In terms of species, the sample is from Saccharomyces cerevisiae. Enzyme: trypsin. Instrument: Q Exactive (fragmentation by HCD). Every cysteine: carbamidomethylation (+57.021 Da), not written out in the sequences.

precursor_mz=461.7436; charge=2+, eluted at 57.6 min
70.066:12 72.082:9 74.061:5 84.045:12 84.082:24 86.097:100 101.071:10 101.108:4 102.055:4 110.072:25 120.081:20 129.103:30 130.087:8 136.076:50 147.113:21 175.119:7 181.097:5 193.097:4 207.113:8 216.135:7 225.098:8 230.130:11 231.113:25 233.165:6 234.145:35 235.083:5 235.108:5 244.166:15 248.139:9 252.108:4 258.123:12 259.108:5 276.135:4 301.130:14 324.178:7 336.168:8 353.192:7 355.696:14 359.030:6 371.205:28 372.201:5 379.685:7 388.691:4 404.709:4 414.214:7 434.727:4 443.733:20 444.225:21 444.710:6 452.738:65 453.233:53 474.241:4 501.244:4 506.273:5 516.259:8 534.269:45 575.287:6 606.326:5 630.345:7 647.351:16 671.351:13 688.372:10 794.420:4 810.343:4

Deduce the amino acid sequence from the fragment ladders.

In neutral form, the 2+ precursor at m/z 461.7436 has a mass of 921.473 Da.

Stepping through the y ions from the C-terminus, beginning from water plus a proton (19.018):
y1 147.113: +128.095 = K
y2 234.145: +87.032 = S
y3 371.205: +137.060 = H
y4 534.269: +163.064 = Y
y5 647.351: +113.082 = L/I
y6 794.420: +147.069 = F
From: last y ion; to: whole peptide (MH+); difference: 128.06 = Q

This spectrum was matched to QFIYHSK, which has a computed mass of 921.471 Da. The masses do not tell L from I, so that choice is not read from the ladders.

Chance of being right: 99%
Ion assignments: 147.113 y1, 234.145 y2, 371.205 y3, 534.269 y4, 647.351 y5, 324.178 y5++, 794.420 y6, 276.135 b2, 388.691 b6++, 129.103 y1-H2O, 130.087 y1-NH3, 216.135 y2-H2O, 353.192 y3-H2O, 516.259 y4-H2O, 258.123 b2-H2O, 259.108 b2-NH3, 336.168 b5-H2O++, 379.685 b6-H2O++, 101.071 a1, 248.139 a2, 452.738 parent-H2O++, 453.233 parent-NH3++, 225.098 internal-HS, 301.130 internal-YH, 414.214 internal-IYH, 501.244 internal-IYHS, 84.045 imm. Q-NH3, 84.082 imm. K-NH3, 86.097 imm. L/I, 101.108 imm. K, 110.072 imm. H, 120.081 imm. F, 136.076 imm. Y